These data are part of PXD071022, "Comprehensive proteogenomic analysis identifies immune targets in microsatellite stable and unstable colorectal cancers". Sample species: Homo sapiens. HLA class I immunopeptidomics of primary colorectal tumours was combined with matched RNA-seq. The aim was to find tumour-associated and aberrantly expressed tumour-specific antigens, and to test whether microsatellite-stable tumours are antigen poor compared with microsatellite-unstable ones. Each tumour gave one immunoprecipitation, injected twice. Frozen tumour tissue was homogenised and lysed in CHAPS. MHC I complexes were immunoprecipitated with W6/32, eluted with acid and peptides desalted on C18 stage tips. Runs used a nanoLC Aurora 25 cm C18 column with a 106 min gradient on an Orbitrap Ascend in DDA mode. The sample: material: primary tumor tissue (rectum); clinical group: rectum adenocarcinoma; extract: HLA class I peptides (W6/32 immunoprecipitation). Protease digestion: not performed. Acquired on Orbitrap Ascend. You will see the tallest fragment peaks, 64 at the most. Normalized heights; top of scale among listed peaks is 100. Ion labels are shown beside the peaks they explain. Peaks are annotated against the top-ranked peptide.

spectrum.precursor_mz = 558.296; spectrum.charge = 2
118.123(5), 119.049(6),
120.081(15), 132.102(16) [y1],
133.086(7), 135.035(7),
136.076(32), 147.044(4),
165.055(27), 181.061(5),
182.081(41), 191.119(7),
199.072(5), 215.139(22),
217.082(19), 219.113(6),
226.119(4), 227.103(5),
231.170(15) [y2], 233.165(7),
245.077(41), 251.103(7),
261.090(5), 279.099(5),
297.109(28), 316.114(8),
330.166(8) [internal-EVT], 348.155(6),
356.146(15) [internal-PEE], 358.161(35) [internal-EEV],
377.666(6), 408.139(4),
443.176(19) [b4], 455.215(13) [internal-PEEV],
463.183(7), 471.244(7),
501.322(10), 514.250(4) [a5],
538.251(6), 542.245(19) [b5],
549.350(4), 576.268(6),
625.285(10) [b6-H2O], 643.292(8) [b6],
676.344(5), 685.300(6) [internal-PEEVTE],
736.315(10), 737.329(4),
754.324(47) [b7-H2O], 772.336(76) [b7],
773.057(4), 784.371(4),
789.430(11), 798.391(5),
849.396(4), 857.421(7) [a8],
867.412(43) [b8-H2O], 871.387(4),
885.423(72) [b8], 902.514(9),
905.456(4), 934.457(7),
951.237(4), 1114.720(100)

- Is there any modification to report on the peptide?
  The answer is no.

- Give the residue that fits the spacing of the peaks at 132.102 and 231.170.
  The distance between the peaks is 99.068, which fits the residue mass of valine (V), 99.068.

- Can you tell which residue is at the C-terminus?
  Leucine or isoleucine [L/I].

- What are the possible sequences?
  SPEEVTELVL
Match confidence: 95%

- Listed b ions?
  b4, b5, b6, b7 and b8.

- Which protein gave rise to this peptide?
  Acidic leucine-rich nuclear phosphoprotein 32 family member E (ANP32E, Q9BTT0), residues 15 to 24.